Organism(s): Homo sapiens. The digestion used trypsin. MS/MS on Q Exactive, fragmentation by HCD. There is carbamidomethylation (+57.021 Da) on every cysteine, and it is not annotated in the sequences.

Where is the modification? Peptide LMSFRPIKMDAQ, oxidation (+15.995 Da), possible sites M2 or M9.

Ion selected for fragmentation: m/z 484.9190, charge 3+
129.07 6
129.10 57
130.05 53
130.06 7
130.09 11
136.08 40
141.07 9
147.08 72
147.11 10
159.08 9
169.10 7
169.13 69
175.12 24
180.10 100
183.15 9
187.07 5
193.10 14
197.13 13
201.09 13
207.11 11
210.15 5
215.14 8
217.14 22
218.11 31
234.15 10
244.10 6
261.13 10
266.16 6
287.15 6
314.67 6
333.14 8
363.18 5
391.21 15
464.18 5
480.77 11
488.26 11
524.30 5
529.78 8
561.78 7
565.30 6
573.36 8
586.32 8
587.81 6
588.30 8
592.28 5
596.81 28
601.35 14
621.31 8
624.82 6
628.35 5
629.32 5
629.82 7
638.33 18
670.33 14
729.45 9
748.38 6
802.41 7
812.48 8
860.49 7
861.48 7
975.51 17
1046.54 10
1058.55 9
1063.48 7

Fits M2, not M9: b2 at 261.13, y10++ at 596.81 and y7 at 802.41. The modification sits at M2, so the peptide is LM[+15.9949]SFRPIKMDAQ.

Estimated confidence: 0.99
Peak identities: 129.07 y1-H2O, 130.05 y1-NH3, 147.08 y1, 197.13 b2-CH4SO, 201.09 y2-NH3, 218.11 y2, 261.13 b2, 333.14 y3, 391.21 SFR internal, 464.18 y4, 488.26 SFRP internal, 587.81 y10-H2O++, 588.30 y10-NH3++, 592.28 y5, 596.81 y10++, 638.33 y11-CH4SO++, 670.33 y11++, 748.38 b6, 802.41 y7